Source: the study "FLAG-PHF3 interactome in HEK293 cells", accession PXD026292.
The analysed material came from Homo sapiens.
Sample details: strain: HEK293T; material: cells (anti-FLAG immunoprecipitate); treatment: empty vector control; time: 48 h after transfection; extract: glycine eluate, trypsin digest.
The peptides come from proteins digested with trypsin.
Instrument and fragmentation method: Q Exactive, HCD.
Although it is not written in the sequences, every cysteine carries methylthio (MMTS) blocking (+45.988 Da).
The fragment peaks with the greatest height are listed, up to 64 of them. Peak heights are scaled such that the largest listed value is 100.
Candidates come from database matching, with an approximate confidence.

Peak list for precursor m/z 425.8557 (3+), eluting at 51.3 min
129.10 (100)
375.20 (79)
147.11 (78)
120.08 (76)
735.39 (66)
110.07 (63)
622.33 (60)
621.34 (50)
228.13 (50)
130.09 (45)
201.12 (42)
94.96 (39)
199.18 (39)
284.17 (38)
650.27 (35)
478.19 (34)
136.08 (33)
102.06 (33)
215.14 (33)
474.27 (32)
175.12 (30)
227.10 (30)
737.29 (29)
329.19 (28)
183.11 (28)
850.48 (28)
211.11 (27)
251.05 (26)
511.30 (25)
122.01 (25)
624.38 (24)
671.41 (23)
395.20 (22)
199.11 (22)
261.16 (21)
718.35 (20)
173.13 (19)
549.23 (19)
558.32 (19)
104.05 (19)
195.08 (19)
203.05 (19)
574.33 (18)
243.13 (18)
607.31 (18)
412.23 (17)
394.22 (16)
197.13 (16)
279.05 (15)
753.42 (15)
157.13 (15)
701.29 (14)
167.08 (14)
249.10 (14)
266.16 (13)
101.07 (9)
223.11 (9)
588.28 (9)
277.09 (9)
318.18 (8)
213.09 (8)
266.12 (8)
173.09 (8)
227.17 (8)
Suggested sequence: CEM[+15.9949]PELVQHK, 0.99
Theoretical neutral mass: 1274.5458 Da
Error: -0.4 ppm
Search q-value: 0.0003
Neutral mass: 1274.545 Da
Order taken from the database: C1-E2
Annotated peaks: y1-18 = 129.10; y1 = 147.11; imm(H) = 110.07; y1-17 = 130.09; y2 = 284.17; imm(E) = 102.06; y7 = 850.48; a2 = 251.05; y4 = 511.30; a1 = 122.01; y5 = 624.38; y3-17 = 395.20; imm(M) = 104.05; y3 = 412.23; y3-18 = 394.22; b2 = 279.05; y6 = 753.42; y2-18 = 266.16; imm(Q) = 101.07